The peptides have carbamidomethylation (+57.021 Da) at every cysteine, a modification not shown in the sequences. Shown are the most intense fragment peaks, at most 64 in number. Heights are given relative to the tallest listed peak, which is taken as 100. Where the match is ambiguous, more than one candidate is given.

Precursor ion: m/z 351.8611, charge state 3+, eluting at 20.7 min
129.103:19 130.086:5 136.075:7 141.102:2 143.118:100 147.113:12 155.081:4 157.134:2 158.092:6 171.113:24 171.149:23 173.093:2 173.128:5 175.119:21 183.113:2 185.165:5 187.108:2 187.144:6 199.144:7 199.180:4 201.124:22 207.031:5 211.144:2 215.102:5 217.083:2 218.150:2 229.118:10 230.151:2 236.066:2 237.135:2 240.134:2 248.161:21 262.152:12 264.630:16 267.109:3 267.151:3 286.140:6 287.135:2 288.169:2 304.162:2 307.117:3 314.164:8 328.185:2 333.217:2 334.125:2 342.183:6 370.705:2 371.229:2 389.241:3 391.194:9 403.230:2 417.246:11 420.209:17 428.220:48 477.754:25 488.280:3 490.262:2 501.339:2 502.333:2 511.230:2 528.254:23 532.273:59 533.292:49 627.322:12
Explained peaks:
- y1 +R, 175.12
- y2 +S, 262.15
- y3 +E, 391.19
- y4 +H, 528.25
- y4(2+), 264.63
- y5 +V, 627.32
- y5(2+), 314.16
- y6(2+) +L, 370.71
- y7(2+) +D, 428.22
- y8(2+) +V, 477.75
- b2 +VV, 199.14
- y1-NH3, 158.09
- y4-NH3, 511.23
- a2, 171.15
- internal VDL, 328.19
Match: VVDLVHESR
ID confidence: very high
PTMs: none; Formula: C45H76N14O15; Precursor error: +0.0 ppm; Share of listed intensity explained: 32%; Bonds covered: 8 of 8; Protein match: Probable NADH dehydrogenase [ubiquinone] 1 alpha subcomplex subunit 5 (ndufa5, Q559Z4); Location: 91-99; Organism: Dictyostelium discoideum; Order not fixed by the main ion series: none

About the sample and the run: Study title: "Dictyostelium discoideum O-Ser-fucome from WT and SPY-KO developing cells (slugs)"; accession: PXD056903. This one is from Dictyostelium discoideum. Recorded for this sample: strain: AX3; genotype: wild type; treatment: immunoprecipitation with anti-O-Ser-fucose antibody; extract: anti-FOS immunoprecipitate. The proteins had been digested by trypsin. The instrument was Q Exactive Plus, and the fragmentation method was HCD.